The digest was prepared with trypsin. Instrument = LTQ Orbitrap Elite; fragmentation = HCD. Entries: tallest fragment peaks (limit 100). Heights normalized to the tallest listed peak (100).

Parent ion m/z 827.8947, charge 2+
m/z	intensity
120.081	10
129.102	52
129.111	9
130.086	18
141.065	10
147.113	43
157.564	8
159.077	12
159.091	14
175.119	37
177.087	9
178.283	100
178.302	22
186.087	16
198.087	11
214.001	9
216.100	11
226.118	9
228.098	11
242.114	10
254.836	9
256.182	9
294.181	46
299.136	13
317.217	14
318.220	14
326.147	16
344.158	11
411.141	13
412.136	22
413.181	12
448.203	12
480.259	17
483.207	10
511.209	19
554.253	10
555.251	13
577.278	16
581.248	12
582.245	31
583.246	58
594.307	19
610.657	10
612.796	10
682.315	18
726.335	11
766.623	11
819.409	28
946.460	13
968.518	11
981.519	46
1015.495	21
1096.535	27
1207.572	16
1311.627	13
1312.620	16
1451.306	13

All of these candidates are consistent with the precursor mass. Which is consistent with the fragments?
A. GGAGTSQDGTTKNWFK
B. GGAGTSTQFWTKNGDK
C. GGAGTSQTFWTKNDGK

Best fit: A
Number of matched b and y ions: 10 for A, 5 for B and 7 for C.

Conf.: 0.99
Annotation: y1-H2O (129.102); y8 (981.519); y2 (294.181); y1 (147.113); y9 (1096.535); y4 (594.307); y1-NH3 (130.086); y3 (480.259); y10-NH3 (1207.572); b3 (186.087); y11 M+1 (1312.620); b5-H2O (326.147); y4-NH3 (577.278); imm W (159.091); y11 (1311.627); b6-H2O (413.181); b5 (344.158); imm F (120.081); y10++ (612.796)